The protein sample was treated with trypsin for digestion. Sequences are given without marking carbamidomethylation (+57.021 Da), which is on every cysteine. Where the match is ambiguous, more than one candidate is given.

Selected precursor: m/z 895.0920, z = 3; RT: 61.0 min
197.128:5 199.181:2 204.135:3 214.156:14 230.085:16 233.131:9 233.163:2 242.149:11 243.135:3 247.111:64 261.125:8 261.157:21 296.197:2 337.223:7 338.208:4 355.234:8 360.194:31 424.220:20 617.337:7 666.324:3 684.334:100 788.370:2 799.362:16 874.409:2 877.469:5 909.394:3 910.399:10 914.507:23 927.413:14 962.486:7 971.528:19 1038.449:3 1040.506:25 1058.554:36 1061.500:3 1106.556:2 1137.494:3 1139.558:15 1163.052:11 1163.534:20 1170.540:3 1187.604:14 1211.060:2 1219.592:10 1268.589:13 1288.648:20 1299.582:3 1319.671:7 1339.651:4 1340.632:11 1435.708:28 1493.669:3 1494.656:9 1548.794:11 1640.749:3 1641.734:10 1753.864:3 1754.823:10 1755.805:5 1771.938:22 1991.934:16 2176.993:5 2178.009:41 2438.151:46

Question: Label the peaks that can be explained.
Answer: 204.135 y2+, 261.157 y3+, 424.220 y4+, 684.334 y6+, 799.362 y7+, 927.413 y8+, 1040.506 y9+, 1139.558 y10+, 1339.651 y12+, 2176.993 y20+, 247.111 b2+, 360.194 b3+, 909.394 y8-H2O+, 910.399 y8-NH3+, 296.197 b3-CH4SO+

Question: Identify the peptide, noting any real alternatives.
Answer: VM[Oxidation]LFGEYSGTDKAEVIQDPYYGGK (prob. 0.99)
Looks chimeric with: QILFTESGPSLTANGVR (2+), giving 242.149 b2+, 355.234 b3+, 617.337 y6+, 914.507 y9+, 971.528 y10+, 1058.554 y11+, 1187.604 y12+, 1288.648 y13+, 1435.708 y14+, 1548.794 y15+